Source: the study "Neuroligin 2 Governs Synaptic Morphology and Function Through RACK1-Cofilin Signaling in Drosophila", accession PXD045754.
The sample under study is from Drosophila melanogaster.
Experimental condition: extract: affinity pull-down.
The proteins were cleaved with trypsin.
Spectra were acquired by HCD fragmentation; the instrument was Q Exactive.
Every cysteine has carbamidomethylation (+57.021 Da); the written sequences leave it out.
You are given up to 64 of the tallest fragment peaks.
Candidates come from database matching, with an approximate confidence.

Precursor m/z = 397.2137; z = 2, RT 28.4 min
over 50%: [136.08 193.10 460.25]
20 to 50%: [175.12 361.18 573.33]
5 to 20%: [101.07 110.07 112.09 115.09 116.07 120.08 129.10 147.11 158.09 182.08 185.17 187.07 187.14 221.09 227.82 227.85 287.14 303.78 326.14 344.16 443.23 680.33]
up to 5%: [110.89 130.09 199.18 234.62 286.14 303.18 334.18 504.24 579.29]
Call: GYIVGER, 0.95
PTMs: none; Error: -0.2 ppm; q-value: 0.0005; Residues whose order the peaks leave open: G1-Y2, G5-E6
Explained peaks: y1 = 175.12, y3 = 361.18, y4 = 460.25, y5 = 573.33, b2 = 221.09, b3 = 334.18, y1-NH3 = 158.09, y2-NH3 = 287.14, y3-NH3 = 344.16, y4-NH3 = 443.23, a2 = 193.10, internal GE = 187.07, internal VGE = 286.14, R-NH3 immonium = 112.09, Y immonium = 136.08